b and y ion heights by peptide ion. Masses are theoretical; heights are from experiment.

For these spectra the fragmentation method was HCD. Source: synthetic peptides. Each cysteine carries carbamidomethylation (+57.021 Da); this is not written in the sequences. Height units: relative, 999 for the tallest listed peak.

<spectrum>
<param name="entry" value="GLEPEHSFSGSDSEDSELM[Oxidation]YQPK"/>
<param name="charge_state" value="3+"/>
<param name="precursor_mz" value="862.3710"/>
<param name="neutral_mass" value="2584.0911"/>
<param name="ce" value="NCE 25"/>
<peaks>
<pt peak_mz="244.166" rel="999" ion="y(2)"/>
<pt peak_mz="1126.509" rel="608" ion="y(9)"/>
<pt peak_mz="795.407" rel="579" ion="y(6)"/>
<pt peak_mz="682.323" rel="493" ion="y(5)"/>
<pt peak_mz="1143.479" rel="385" ion="y(20)^2"/>
<pt peak_mz="171.113" rel="366" ion="b(2)"/>
<pt peak_mz="1011.482" rel="340" ion="y(8)"/>
<pt peak_mz="535.287" rel="324" ion="y(4)"/>
<pt peak_mz="924.450" rel="284" ion="y(7)"/>
<pt peak_mz="1171.474" rel="191" ion="b(21)^2"/>
<pt peak_mz="1243.523" rel="185" ion="b(12)"/>
<pt peak_mz="895.853" rel="178" ion="b(17)^2"/>
<pt peak_mz="787.816" rel="177" ion="b(15)^2"/>
<pt peak_mz="831.332" rel="162" ion="b(16)^2"/>
<pt peak_mz="300.155" rel="111" ion="b(3)"/>
<pt peak_mz="398.207" rel="102" ion="y(6)^2"/>
<pt peak_mz="1342.583" rel="100" ion="y(11)"/>
<pt peak_mz="372.224" rel="97" ion="y(3)"/>
<pt peak_mz="952.395" rel="97" ion="b(18)^2"/>
<pt peak_mz="730.302" rel="96" ion="b(14)^2"/>
<pt peak_mz="665.781" rel="84" ion="b(13)^2"/>
<pt peak_mz="897.410" rel="83" ion="b(8)"/>
<pt peak_mz="984.442" rel="83" ion="b(9)"/>
<pt peak_mz="1255.551" rel="82" ion="y(10)"/>
<pt peak_mz="1107.444" rel="80" ion="b(20)^2"/>
<pt peak_mz="1574.624" rel="79" ion="b(15)"/>
<pt peak_mz="1025.913" rel="79" ion="b(19)^2"/>
<pt peak_mz="1128.496" rel="74" ion="b(11)"/>
<pt peak_mz="622.265" rel="52" ion="b(12)^2"/>
<pt peak_mz="147.113" rel="46" ion="y(1)"/>
</peaks>
</spectrum>

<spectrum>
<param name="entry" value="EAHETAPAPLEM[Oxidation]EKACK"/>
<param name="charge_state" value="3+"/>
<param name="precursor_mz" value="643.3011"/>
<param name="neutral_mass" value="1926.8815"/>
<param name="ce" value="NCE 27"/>
<peaks>
<pt peak_mz="561.270" rel="999" ion="y(9)^2"/>
<pt peak_mz="807.363" rel="613" ion="b(8)"/>
<pt peak_mz="645.315" rel="588" ion="y(11)^2"/>
<pt peak_mz="639.273" rel="439" ion="b(6)"/>
<pt peak_mz="795.879" rel="377" ion="y(14)^2"/>
<pt peak_mz="731.357" rel="353" ion="y(13)^2"/>
<pt peak_mz="338.146" rel="285" ion="b(3)"/>
<pt peak_mz="911.396" rel="257" ion="y(7)"/>
<pt peak_mz="680.834" rel="246" ion="y(12)^2"/>
<pt peak_mz="452.712" rel="204" ion="b(9)^2"/>
<pt peak_mz="1121.533" rel="198" ion="y(9)"/>
<pt peak_mz="467.188" rel="195" ion="b(4)"/>
<pt peak_mz="782.354" rel="175" ion="y(6)"/>
<pt peak_mz="568.236" rel="135" ion="b(5)"/>
<pt peak_mz="368.667" rel="123" ion="b(7)^2"/>
<pt peak_mz="320.140" rel="108" ion="b(6)^2"/>
<pt peak_mz="378.181" rel="107" ion="y(3)"/>
<pt peak_mz="635.318" rel="94" ion="y(5)"/>
<pt peak_mz="1024.480" rel="94" ion="y(8)"/>
<pt peak_mz="456.202" rel="88" ion="y(7)^2"/>
<pt peak_mz="147.113" rel="80" ion="y(1)"/>
<pt peak_mz="506.276" rel="78" ion="y(4)"/>
<pt peak_mz="307.143" rel="77" ion="y(2)"/>
<pt peak_mz="404.185" rel="70" ion="b(8)^2"/>
<pt peak_mz="391.680" rel="63" ion="y(6)^2"/>
<pt peak_mz="864.408" rel="54" ion="y(15)^2"/>
<pt peak_mz="509.254" rel="53" ion="b(10)^2"/>
<pt peak_mz="891.395" rel="45" ion="b(16)^2"/>
<pt peak_mz="573.775" rel="27" ion="b(11)^2"/>
<pt peak_mz="596.789" rel="25" ion="y(10)^2"/>
<pt peak_mz="1146.543" rel="17" ion="b(11)"/>
</peaks>
</spectrum>

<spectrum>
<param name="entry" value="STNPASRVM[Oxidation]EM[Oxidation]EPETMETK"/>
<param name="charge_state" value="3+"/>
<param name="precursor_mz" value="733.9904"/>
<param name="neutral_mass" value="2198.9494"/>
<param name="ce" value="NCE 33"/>
<peaks>
<pt peak_mz="949.421" rel="999" ion="y(16)^2"/>
<pt peak_mz="835.387" rel="479" ion="y(7)"/>
<pt peak_mz="248.160" rel="311" ion="y(2)"/>
<pt peak_mz="147.113" rel="288" ion="y(1)"/>
<pt peak_mz="189.087" rel="279" ion="b(2)"/>
<pt peak_mz="865.376" rel="146" ion="y(14)^2"/>
<pt peak_mz="609.291" rel="144" ion="y(5)"/>
<pt peak_mz="1006.442" rel="116" ion="y(17)^2"/>
<pt peak_mz="508.244" rel="111" ion="y(4)"/>
<pt peak_mz="900.894" rel="107" ion="y(15)^2"/>
<pt peak_mz="960.457" rel="107" ion="b(9)"/>
<pt peak_mz="418.197" rel="92" ion="y(7)^2"/>
</peaks>
</spectrum>

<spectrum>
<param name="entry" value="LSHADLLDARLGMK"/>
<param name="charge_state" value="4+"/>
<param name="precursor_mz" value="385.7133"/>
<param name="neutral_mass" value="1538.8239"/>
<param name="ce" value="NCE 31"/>
<peaks>
<pt peak_mz="338.202" rel="999" ion="y(6)^2"/>
<pt peak_mz="524.246" rel="577" ion="b(5)"/>
<pt peak_mz="395.716" rel="468" ion="y(7)^2"/>
<pt peak_mz="147.113" rel="435" ion="y(1)"/>
<pt peak_mz="790.424" rel="307" ion="y(7)"/>
<pt peak_mz="637.330" rel="295" ion="b(6)"/>
<pt peak_mz="452.258" rel="224" ion="y(8)^2"/>
<pt peak_mz="601.832" rel="203" ion="y(11)^2"/>
<pt peak_mz="201.123" rel="181" ion="b(2)"/>
<pt peak_mz="675.397" rel="174" ion="y(6)"/>
<pt peak_mz="476.254" rel="171" ion="y(13)^3"/>
<pt peak_mz="447.243" rel="125" ion="y(12)^3"/>
<pt peak_mz="508.800" rel="103" ion="y(9)^2"/>
<pt peak_mz="566.313" rel="89" ion="y(10)^2"/>
<pt peak_mz="903.508" rel="81" ion="y(8)"/>
<pt peak_mz="262.627" rel="66" ion="b(5)^2"/>
<pt peak_mz="409.219" rel="66" ion="b(4)"/>
<pt peak_mz="448.259" rel="55" ion="y(4)"/>
<pt peak_mz="335.175" rel="51" ion="y(3)"/>
<pt peak_mz="278.153" rel="50" ion="y(2)"/>
<pt peak_mz="319.169" rel="43" ion="b(6)^2"/>
<pt peak_mz="603.336" rel="37" ion="b(11)^2"/>
<pt peak_mz="604.360" rel="37" ion="y(5)"/>
<pt peak_mz="546.793" rel="22" ion="b(10)^2"/>
<pt peak_mz="1016.592" rel="15" ion="y(9)"/>
</peaks>
</spectrum>

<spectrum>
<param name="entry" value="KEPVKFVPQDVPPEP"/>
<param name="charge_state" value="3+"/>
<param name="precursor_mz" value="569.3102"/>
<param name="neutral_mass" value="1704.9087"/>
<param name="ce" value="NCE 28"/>
<peaks>
<pt peak_mz="116.071" rel="999" ion="y(1)"/>
<pt peak_mz="634.356" rel="473" ion="b(11)^2"/>
<pt peak_mz="1267.704" rel="173" ion="b(11)"/>
<pt peak_mz="584.822" rel="165" ion="b(10)^2"/>
<pt peak_mz="795.930" rel="152" ion="b(14)^2"/>
<pt peak_mz="682.882" rel="132" ion="b(12)^2"/>
<pt peak_mz="828.498" rel="73" ion="b(7)"/>
<pt peak_mz="439.219" rel="63" ion="y(4)"/>
<pt peak_mz="342.166" rel="62" ion="y(3)"/>
<pt peak_mz="245.113" rel="53" ion="y(2)"/>
<pt peak_mz="258.145" rel="42" ion="b(2)"/>
<pt peak_mz="731.409" rel="41" ion="b(13)^2"/>
</peaks>
</spectrum>